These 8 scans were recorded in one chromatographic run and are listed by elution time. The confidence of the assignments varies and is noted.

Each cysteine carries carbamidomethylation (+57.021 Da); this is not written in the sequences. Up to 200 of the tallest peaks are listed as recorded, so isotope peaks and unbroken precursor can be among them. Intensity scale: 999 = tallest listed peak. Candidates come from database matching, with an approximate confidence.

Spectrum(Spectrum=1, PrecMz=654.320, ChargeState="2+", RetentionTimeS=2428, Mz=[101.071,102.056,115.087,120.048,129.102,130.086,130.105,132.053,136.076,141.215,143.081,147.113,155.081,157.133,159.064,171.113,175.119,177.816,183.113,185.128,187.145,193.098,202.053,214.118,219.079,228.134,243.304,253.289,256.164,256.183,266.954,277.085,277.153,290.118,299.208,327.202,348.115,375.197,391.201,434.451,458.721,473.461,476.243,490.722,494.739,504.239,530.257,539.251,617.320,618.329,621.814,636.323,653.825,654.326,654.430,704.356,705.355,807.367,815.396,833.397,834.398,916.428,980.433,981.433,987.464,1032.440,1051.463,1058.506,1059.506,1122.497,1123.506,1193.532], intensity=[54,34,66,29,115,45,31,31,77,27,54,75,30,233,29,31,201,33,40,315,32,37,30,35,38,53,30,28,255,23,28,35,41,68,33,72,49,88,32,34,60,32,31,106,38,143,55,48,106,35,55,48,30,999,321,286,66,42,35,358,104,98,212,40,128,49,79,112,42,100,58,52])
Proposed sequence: LAAAM(ox)ESIEAER as its M+1 isotope
Probability: 99%
Chemical formula: C53H91N15O21S
Residues the ladder does not order: A10-E11
Annotation:
mz,ion
833.40,y7
185.13,b2
704.36,y6
256.16,b3
157.13,a2
980.43,y8
175.12,y1
504.24,y4
987.46,y9-CH4SO
1058.51,y10-CH4SO
617.32,y5
490.72,y8++
834.40,y7 M+1
1122.50,y10
916.43,y8-CH4SO
375.20,y3
1051.46,y9
327.20,b4
290.12,int AAM(ox)
115.09,int AA-CO
705.36,y6 M+1
458.72,y8-CH4SO++
1123.51,y10 M+1
621.81,p-CH4SO++
143.08,int AA
1193.53,y11
1059.51,y10-CH4SO M+1
981.43,y8 M+1
219.08,int AM(ox)
815.40,y7-H2O
214.12,int AAA
618.33,y5 M+1
277.09,int M(ox)E
102.06,E immonium
299.21,a4

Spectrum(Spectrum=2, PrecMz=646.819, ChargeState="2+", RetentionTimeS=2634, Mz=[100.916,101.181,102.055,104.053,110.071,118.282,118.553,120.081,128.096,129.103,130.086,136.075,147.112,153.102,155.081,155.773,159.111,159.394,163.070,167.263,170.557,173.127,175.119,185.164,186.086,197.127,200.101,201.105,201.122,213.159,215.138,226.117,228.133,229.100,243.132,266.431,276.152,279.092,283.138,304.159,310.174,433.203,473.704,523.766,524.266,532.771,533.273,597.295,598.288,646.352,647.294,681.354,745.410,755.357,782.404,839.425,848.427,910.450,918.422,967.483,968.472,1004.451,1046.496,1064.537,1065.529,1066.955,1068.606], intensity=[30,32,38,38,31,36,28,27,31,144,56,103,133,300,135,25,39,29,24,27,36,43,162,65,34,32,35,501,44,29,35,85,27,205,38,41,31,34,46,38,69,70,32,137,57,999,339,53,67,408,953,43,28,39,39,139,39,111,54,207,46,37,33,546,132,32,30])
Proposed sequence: PMPGAGTGGVSAYK
Probability: 99%
Chemical formula: C56H89N15O18S
From protein: DM2 domain-containing protein (Mp_4g15340, A0AAF6BA61)
Position in protein: 98-111
Residues the ladder does not order: G8-A12
Annotation:
mz,ion
532.77,y12++
1064.54,y12
201.11,a2
533.27,y12++ M+1
967.48,y11
229.10,b2
129.10,y1-H2O
839.43,y9
523.77,y12-H2O++
155.08,int PG
147.11,y1
910.45,y10
136.08,Y immonium
226.12,int PGA
310.17,y2
598.29,y13++
524.27,y12-H2O++ M+1
130.09,y1-NH3
283.14,int PGAG
681.35,y7
782.40,y8
104.05,M immonium
186.09,int GAG

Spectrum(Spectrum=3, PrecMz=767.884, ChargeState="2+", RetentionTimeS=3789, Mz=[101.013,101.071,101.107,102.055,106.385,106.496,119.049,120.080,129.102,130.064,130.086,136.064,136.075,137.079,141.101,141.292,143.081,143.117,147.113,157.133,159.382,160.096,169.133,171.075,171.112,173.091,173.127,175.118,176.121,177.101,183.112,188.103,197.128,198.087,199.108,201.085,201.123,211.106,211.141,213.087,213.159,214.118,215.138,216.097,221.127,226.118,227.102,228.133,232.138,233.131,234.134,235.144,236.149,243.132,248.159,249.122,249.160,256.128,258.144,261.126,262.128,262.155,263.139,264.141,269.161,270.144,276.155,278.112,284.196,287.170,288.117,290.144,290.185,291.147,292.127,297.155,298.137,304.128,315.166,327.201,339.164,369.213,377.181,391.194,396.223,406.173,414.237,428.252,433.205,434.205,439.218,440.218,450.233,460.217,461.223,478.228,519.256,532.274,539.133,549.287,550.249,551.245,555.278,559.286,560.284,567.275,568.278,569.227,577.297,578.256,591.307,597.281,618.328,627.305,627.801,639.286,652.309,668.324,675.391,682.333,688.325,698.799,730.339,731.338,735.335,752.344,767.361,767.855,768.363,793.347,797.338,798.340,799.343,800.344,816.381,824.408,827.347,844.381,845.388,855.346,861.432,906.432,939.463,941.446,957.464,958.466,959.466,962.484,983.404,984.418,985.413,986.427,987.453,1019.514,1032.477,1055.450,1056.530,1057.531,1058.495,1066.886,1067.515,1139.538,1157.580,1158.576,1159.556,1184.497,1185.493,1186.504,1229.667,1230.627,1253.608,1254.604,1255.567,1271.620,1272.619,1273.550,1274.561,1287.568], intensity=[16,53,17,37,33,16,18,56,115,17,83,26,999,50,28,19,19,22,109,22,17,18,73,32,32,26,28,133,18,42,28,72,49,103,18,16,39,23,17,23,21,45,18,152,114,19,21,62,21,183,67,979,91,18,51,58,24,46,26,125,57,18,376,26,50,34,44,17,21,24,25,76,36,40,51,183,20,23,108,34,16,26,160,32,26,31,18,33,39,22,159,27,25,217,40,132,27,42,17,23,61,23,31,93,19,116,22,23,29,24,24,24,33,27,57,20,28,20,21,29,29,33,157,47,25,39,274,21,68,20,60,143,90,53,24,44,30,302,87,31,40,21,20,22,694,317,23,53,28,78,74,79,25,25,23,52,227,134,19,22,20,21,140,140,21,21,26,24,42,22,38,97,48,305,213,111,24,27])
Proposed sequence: YVNTVINYQYEK as its M+1 isotope
Probability: 99%
Chemical formula: C71H104N16O22
From protein: Exocyst complex component Sec3 PIP2-binding N-terminal domain-containing protein (AXG93_1409s1160, A0A176WIH2)
Position in protein: 723-734
Residues the ladder does not order: Y1-V2
Annotation:
mz,ion
136.08,Y immonium
235.14,a2
957.46,y7
263.14,b2
958.47,y7 M+1
1271.62,y10
844.38,y6
1056.53,y8
460.22,b4-H2O
1272.62,y10 M+1
297.16,int VNT-H2O
377.18,b3
439.22,y3
730.34,y5
216.10,int NT
1157.58,y9
1158.58,y9 M+1
1057.53,y8 M+1
478.23,b4
567.28,y4
129.10,y1-H2O
147.11,y1
315.17,int VNT
198.09,int NT-H2O
1254.60,y10-NH3
559.29,b5-H2O
236.15,a2 M+1
845.39,y6 M+1
130.09,y1-NH3
188.10,int NT-CO
228.13,int IN
550.25,y4-NH3
627.80,y10-NH3++
101.07,Q immonium
292.13,int YQ
137.08,Y immonium M+1
731.34,y5 M+1
214.12,int VN
276.16,y2
461.22,b4-H2O M+1
201.12,int TV
1253.61,y10-H2O
102.06,E immonium
327.20,int VIN
428.25,int NTVI
391.19,int INY
406.17,int NYQ
827.35,y6-NH3
577.30,b5
173.13,int TV-CO
183.11,int TV-H2O
440.22,y3 M+1
627.31,y10-H2O++
519.26,int INYQ
258.14,y2-H2O
264.14,b2 M+1
450.23,a4
959.47,y7 M+2
568.28,y4 M+1
213.16,int VI
939.46,y7-H2O
101.11,K immonium
278.11,int NY

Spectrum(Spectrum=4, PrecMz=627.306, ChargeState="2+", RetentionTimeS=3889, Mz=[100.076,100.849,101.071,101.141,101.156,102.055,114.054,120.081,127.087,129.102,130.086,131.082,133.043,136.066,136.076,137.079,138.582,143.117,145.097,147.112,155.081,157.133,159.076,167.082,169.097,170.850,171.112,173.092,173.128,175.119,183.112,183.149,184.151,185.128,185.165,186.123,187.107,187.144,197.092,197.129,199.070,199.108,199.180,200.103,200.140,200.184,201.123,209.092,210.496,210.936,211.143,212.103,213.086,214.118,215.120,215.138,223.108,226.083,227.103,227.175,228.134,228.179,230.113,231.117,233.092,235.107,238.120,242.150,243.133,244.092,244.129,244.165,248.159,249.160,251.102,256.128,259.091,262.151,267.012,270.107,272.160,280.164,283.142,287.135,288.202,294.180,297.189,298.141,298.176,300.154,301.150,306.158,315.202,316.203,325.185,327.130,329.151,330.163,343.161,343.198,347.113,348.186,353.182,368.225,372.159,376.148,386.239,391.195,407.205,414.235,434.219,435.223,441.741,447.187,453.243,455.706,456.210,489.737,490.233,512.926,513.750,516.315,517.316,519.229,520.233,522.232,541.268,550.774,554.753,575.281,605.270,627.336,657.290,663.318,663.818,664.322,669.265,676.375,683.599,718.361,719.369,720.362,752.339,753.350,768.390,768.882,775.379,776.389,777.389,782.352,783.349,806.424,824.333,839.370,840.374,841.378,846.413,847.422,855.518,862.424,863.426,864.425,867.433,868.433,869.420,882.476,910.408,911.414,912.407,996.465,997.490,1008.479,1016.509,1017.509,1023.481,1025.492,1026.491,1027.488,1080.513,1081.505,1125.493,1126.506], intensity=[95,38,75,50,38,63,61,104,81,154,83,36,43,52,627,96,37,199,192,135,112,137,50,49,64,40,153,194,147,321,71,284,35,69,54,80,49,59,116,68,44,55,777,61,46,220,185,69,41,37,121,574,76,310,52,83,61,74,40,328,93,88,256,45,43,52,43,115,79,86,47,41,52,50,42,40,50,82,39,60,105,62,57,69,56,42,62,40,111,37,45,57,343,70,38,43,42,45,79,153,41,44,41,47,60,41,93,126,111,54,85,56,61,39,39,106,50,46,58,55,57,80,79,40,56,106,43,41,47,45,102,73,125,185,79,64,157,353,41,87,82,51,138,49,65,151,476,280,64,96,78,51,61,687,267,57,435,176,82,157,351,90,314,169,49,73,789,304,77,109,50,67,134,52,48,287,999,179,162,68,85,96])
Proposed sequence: ATGLAGLM(ox)DTMR as its M+1 isotope
Probability: 99%
Chemical formula: C50H89N15O18S2
Residues the ladder does not order: A1-T2
Annotation:
mz,ion
910.41,y8
839.37,y7
212.10,b3-H2O
846.41,y8-CH4SO
315.20,a4
175.12,y1
911.41,y8 M+1
840.37,y7 M+1
230.11,b3
173.09,b2
145.10,a2
847.42,y8-CH4SO M+1
1080.51,y10
669.27,y5
343.20,b4
1016.51,y10-CH4SO
242.15,int GLA
155.08,b2-H2O
407.21,y3
522.23,y4
455.71,y8++
272.16,int TGL
605.27,y5-CH4SO
782.35,y6
386.24,a5
783.35,y6 M+1
316.20,a4 M+1
306.16,y2
841.38,y7 M+2
414.24,b5
1017.51,y10-CH4SO M+1
456.21,y8++ M+1
1023.48,y9
231.12,b3 M+1
453.24,b6-H2O
325.19,b4-H2O

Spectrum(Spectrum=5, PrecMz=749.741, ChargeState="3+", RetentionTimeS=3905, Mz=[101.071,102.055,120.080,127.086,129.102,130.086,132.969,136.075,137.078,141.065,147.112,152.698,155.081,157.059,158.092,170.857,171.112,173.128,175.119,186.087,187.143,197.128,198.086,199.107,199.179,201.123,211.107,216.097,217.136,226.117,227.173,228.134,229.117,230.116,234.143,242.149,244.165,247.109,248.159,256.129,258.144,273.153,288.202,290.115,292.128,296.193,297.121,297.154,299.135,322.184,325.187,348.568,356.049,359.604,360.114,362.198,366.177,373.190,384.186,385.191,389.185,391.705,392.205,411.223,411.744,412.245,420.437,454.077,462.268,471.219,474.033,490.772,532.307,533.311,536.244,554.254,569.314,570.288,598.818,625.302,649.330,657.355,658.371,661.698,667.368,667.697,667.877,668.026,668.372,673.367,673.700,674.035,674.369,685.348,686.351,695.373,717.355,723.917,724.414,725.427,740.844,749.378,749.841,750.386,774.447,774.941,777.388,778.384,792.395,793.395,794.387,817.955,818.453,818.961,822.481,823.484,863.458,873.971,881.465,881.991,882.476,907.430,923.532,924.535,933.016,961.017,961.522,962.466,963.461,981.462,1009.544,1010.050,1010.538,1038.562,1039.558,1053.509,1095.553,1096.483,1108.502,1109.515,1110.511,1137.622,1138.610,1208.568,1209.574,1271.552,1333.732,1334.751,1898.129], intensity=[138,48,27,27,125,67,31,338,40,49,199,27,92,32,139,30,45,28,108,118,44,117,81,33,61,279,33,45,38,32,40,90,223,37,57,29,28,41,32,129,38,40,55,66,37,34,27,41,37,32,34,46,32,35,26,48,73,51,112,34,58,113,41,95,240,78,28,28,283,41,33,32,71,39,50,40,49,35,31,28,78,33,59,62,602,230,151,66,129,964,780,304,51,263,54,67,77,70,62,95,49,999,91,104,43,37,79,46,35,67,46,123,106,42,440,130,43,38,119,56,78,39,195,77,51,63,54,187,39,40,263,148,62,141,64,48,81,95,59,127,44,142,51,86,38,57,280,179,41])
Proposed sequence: VEPGTQSTLPVVDTPPRPVEK as its M+1 isotope
Probability: 99%
Chemical formula: C99H164N26O33
Residues the ladder does not order: V1-E2, G4-T5, P10-V11, P16-E20
Annotation:
mz,ion
673.37,y19+++
673.70,y19+++ M+1
667.37,y12++
822.48,y7
674.04,y19+++ M+2
462.27,y8++
1333.73,y12
201.12,a2
1009.54,y19++
411.74,y7++
229.12,b2
147.11,y1
923.53,y8
1010.05,y19++ M+1
1137.62,y10
1038.56,y9
101.07,Q immonium
823.48,y7 M+1
256.13,int PGT
129.10,y1-H2O
817.96,y15++
384.19,int PGTQ
818.45,y15++ M+1
725.43,y6
411.22,int PVVD
412.25,y7++ M+1
924.54,y8 M+1
723.92,y13++
130.09,y1-NH3
1039.56,y9 M+1
961.02,y18++
724.41,y13++ M+1
658.37,y12-H2O++
881.99,y16++
961.52,y18++ M+1
674.37,y19+++ M+3
569.31,y10++
102.06,E immonium
774.45,y14++
818.96,y15++ M+2
471.22,int PGTQS
258.14,y2-H2O
774.94,y14++ M+1
296.19,int PVV
385.19,int PGTQ M+1
211.11,b2-H2O

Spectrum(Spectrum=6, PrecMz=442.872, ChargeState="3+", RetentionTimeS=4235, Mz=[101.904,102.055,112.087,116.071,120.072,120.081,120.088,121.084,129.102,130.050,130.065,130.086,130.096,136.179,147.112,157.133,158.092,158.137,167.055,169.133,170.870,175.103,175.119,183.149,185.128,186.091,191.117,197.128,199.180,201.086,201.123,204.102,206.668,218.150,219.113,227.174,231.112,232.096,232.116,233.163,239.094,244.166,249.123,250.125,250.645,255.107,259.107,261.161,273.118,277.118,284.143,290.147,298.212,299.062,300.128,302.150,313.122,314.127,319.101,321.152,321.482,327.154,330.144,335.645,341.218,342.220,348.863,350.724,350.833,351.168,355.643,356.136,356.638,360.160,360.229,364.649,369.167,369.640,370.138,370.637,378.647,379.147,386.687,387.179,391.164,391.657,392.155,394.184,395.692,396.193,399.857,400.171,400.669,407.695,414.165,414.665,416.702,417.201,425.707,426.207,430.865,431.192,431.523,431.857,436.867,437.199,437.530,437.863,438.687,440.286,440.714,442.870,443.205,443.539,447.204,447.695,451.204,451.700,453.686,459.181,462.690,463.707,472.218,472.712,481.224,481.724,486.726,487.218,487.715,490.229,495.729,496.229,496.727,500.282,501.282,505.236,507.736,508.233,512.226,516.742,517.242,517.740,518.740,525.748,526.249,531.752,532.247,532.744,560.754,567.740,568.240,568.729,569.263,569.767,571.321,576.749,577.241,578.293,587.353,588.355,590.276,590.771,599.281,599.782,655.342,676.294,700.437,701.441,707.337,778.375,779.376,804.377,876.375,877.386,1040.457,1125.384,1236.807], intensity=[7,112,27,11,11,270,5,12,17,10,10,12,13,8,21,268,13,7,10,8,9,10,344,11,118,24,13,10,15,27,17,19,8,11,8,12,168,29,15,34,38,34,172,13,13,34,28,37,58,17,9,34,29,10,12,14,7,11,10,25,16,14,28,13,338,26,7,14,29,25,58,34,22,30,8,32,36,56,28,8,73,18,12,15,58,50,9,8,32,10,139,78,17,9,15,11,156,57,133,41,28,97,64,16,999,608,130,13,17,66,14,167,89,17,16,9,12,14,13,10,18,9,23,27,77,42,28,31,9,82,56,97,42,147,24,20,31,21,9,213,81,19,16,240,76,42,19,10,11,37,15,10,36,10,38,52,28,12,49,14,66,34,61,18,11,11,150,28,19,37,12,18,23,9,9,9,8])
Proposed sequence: unassigned

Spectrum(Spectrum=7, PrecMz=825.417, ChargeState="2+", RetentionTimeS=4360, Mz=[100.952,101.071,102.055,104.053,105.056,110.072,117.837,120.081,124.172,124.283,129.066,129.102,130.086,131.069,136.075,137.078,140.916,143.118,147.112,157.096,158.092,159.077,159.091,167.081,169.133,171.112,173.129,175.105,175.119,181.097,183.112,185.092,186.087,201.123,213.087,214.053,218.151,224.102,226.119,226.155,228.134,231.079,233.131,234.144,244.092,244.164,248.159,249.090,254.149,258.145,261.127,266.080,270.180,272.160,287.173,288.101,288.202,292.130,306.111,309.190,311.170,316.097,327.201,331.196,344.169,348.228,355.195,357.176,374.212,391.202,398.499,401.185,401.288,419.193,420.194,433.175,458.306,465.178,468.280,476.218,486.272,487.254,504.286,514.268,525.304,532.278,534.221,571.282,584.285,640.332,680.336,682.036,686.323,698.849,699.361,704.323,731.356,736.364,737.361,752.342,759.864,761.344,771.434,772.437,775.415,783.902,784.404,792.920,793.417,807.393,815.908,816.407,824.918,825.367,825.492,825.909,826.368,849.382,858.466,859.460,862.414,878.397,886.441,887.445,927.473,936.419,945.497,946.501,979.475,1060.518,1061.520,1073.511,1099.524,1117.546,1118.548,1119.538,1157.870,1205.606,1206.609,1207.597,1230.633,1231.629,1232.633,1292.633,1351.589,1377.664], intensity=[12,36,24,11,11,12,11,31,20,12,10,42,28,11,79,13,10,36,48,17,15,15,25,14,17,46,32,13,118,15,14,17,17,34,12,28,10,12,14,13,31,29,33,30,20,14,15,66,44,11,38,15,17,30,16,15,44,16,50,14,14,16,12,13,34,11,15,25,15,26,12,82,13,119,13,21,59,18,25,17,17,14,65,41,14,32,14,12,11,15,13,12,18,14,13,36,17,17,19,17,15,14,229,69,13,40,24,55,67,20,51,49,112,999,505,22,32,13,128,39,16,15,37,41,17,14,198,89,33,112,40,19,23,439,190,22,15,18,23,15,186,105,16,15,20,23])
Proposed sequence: LGTM(ox)LGDSSPSEGLLR as its M+1 isotope
Probability: 99%
Chemical formula: C68H117N19O26S
Residues the ladder does not order: L1-G2, P10-E12
Annotation:
mz,ion
1117.55,y11
771.43,y7
945.50,y9
1118.55,y11 M+1
1230.63,y12
858.47,y8
419.19,b4
175.12,y1
1060.52,y10
1231.63,y12 M+1
946.50,y9 M+1
401.19,b4-H2O
772.44,y7 M+1
249.09,int TM(ox)
504.29,a5
458.31,y4
815.91,p-H2O++
306.11,int GTM(ox)
816.41,p-H2O++ M+1
171.11,b2
254.15,b3-H2O
288.20,y2
514.27,b5-H2O
1061.52,y10 M+1
261.13,int M(ox)L
704.32,b7
143.12,a2
233.13,int M(ox)L-CO
532.28,b5
272.16,b3
231.08,int TM(ox)-H2O
391.20,a4
468.28,b5-CH4SO
102.06,E immonium
1377.66,y13
1099.52,y11-H2O
433.18,int M(ox)LGD
686.32,b7-H2O
157.10,int SP-CO
185.09,int SP
1232.63,y12 M+2
759.86,y15-NH3++
158.09,y1-NH3
355.20,b4-CH4SO
288.10,int GTM(ox)-H2O
159.08,int GT
640.33,b7-CH4SO
878.40,b9
244.16,a3
525.30,b6-CH4SO
167.08,int SP-H2O
401.29,y3
420.19,b4 M+1
680.34,y13-H2O++
571.28,b6-H2O
104.05,M immonium

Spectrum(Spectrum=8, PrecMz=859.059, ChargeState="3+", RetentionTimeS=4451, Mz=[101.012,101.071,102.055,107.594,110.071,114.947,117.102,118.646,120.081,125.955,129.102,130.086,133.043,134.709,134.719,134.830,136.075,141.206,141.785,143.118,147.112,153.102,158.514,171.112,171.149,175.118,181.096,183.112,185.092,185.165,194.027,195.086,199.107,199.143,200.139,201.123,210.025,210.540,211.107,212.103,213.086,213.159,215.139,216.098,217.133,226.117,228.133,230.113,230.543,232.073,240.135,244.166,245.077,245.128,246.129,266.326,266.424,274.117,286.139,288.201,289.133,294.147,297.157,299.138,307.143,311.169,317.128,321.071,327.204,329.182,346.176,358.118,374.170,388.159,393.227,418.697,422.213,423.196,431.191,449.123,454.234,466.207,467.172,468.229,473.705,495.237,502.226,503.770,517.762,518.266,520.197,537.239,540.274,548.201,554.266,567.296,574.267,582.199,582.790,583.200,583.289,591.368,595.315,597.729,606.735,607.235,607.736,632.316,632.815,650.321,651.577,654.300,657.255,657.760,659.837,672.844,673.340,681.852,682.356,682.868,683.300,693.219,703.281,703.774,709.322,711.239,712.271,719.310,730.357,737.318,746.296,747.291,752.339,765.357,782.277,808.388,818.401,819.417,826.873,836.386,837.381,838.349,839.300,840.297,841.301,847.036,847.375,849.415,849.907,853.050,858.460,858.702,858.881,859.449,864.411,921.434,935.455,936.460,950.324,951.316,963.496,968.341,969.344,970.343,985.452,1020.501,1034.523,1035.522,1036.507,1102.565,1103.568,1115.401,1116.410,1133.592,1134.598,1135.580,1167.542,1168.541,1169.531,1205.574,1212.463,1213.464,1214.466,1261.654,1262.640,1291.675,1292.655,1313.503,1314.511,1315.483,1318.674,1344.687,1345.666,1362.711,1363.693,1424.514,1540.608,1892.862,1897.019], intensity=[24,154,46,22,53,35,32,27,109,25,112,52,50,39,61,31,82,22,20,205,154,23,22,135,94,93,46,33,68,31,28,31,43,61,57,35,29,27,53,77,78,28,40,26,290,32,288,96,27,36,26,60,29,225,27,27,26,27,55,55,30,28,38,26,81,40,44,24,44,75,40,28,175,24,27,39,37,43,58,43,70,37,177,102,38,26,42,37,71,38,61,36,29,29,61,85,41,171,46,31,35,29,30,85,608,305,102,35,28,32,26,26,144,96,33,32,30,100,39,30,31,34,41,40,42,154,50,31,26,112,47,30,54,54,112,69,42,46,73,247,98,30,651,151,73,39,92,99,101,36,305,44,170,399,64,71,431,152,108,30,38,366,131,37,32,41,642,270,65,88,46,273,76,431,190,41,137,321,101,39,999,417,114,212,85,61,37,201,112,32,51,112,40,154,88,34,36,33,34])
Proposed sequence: GIDEQGHVVVVQTPFEGAEDCCK as its M+1 isotope
Probability: 99%
Chemical formula: C108H168N30O39S2
From protein: Helicase ATP-binding domain-containing protein (AXG93_4316s1000, A0A176VRR5)
Position in protein: 853-875
Residues the ladder does not order: G1-I2, E4-H7
Annotation:
mz,ion
1212.46,y10
839.30,y7
1034.52,b10
606.74,y10++
1133.59,b11
935.46,b9
1213.46,y10 M+1
968.34,y8
607.24,y10++ M+1
217.13,int PF-CO
228.13,int VQ
1115.40,y9
1035.52,b10 M+1
836.39,b8
245.13,int PF
1261.65,b12
143.12,a2
1313.50,y11
1134.60,b11 M+1
467.17,y3
374.17,int PFE
582.20,y4
711.24,y5
101.07,Q immonium
147.11,y1
936.46,b9 M+1
840.30,y7 M+1
657.26,y11++
171.11,b2
969.34,y8 M+1
1214.47,y10 M+2
129.10,y1-H2O
1314.51,y11 M+1
782.28,y6
737.32,b7
1344.69,b13-H2O
120.08,F immonium
950.32,y8-H2O
468.23,b9++
607.74,y10++ M+2
681.85,b13++
657.76,y11++ M+1
230.11,int QT
171.15,int VV-CO
567.30,b11++
597.73,y10-H2O++
307.14,y2
212.10,int QT-H2O
1116.41,y9 M+1
329.18,int VQT
841.30,y7 M+2
517.76,b10++
808.39,a8
199.14,int VV
431.19,int PFEG
200.14,int VQ-CO
286.14,b3
110.07,H immonium
130.09,y1-NH3
133.04,C(cam) immonium
181.10,int TP-H2O
102.06,E immonium
327.20,int VVQ
199.11,int TP
709.32,a7
502.23,int PFEGA
346.18,int TPF
311.17,int VQT-H2O
1345.67,b13-NH3
418.70,b8++
682.36,b13++ M+1
518.27,b10++ M+1
970.34,y8 M+2
422.21,int QGHV
853.05,p-NH3+++
672.84,b13-H2O++
719.31,b7-H2O
583.20,y4 M+1
195.09,int GH
289.13,y2-H2O
673.34,b13-H2O++ M+1
245.08,int DE
246.13,int PF M+1
153.10,b2-H2O

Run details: Source organism: Marchantia polymorpha. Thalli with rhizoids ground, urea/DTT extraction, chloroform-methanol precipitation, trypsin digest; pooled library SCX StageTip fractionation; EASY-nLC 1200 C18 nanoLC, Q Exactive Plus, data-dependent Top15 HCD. Sample details: run type: fraction series; material: thallus with rhizoids; pooled conditions: Tak-1, Tak-2, Mpfer-1, Mpmri-1; extract: strong cation exchange fractionation; fraction: SCX fraction 5. The digest was prepared with trypsin. Peptides were fragmented with HCD and the spectra were recorded on Q Exactive Plus.